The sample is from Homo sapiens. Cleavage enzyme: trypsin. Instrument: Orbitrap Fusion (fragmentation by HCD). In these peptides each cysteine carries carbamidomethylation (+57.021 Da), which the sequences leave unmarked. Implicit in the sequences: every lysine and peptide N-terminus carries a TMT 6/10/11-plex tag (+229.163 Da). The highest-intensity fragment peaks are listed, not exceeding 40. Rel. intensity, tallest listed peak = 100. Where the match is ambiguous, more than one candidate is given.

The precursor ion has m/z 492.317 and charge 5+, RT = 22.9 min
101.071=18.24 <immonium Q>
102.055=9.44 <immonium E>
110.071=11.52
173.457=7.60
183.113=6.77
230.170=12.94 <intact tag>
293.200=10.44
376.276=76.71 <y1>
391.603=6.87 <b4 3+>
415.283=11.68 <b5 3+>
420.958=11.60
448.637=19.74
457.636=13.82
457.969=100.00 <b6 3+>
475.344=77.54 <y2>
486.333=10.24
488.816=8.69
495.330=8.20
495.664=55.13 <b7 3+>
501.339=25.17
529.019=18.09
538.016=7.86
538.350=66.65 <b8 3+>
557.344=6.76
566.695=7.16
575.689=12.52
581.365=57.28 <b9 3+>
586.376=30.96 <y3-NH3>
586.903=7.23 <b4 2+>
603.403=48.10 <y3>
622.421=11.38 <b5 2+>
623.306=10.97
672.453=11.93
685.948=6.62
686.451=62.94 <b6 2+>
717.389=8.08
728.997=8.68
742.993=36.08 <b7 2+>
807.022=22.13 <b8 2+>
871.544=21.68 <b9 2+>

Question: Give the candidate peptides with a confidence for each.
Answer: KKVEAQLQELQVK, almost certain, 99%

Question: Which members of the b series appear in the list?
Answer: b4, b5, b6, b7, b8 and b9.

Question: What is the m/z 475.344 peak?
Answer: The ion at m/z 475.344 is y2, corresponding to the last 2 residues (VK), charge 1+.

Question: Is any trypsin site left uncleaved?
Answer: Yes; the enzyme missed 2, after K1 and K2.